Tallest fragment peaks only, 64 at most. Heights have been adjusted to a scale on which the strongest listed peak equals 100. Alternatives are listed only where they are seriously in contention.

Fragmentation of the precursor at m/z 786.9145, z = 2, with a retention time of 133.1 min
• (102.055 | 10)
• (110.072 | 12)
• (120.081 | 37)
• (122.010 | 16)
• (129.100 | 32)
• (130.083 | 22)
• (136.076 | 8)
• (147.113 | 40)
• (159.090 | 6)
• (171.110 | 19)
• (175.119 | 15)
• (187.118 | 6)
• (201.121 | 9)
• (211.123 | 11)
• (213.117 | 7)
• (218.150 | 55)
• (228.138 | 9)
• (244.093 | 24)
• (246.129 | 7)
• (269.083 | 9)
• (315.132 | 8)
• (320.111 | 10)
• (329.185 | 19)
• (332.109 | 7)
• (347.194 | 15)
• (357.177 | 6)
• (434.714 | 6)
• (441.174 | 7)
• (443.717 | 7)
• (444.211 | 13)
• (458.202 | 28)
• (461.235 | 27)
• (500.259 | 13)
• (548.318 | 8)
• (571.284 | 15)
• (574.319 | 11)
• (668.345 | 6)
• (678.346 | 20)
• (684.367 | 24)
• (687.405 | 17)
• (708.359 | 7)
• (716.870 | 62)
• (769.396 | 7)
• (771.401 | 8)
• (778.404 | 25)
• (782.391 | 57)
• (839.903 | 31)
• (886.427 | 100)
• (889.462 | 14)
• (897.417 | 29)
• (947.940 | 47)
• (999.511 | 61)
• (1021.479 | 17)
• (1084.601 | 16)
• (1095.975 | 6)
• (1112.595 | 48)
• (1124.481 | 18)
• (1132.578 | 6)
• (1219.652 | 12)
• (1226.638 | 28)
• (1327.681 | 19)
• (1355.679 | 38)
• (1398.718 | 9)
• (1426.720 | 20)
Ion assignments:
- immonium E, 102.055
- y_1, 147.113
- y_2-NH3, 201.121
- y_2, 218.150
- internal-NE, 244.093
- internal-NEA, 315.132
- y_3-H2O, 329.185
- y_3, 347.194
- internal-LNE, 357.177
- b_8-H2O 2+, 434.714
- b_4-NH3, 441.174
- b_8 2+, 443.717
- y_4-NH3, 444.211
- b_4, 458.202
- y_4, 461.235
- b_9 2+, 500.259
- b_5, 571.284
- y_5, 574.319
- b_12 2+, 678.346
- b_6, 684.367
- y_6, 687.405
- b_7, 771.401
- precursor-NH3 2+, 778.404
- b_8, 886.427
- y_8, 889.462
- b_9, 999.511
- a_10, 1084.601
- b_10, 1112.595
- b_11, 1226.638
- y_12-H2O, 1327.681
- b_12, 1355.679
- a_13, 1398.718
- b_13, 1426.720
Sequence: ARDDLISDLLNEAK
Assignment confidence: 0.99
Modified residues: none | Precursor mass error: -0.7 ppm | Backbone bonds with an ion: 10 of 13 | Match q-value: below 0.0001 | Neutral mass: 1571.814 Da

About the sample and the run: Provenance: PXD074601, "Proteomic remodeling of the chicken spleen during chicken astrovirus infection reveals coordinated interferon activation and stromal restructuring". Biological source: Gallus gallus. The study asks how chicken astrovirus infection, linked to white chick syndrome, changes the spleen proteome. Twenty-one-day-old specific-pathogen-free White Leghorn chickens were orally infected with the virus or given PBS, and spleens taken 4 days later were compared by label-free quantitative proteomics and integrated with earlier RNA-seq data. The sample: strain: specific-pathogen-free White Leghorn; material: spleen; time: 4 days post-infection. The protease used was trypsin. Data acquired on Q Exactive.